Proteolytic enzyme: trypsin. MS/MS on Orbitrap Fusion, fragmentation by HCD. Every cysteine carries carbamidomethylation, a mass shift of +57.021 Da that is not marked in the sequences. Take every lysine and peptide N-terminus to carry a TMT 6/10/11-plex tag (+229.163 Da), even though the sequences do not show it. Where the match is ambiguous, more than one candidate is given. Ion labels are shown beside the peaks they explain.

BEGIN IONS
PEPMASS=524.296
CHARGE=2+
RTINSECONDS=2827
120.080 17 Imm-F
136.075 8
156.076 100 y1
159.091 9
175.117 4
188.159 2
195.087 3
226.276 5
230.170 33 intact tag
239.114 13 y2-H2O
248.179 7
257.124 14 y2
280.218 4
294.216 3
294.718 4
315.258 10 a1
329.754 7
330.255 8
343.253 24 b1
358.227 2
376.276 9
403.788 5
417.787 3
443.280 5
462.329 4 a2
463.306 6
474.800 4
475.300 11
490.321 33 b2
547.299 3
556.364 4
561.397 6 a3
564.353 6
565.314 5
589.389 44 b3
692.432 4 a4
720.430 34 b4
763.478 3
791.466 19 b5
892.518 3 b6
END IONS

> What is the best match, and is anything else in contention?
IFVMATH, 0.98

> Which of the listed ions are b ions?
b1, b2, b3, b4, b5 and b6.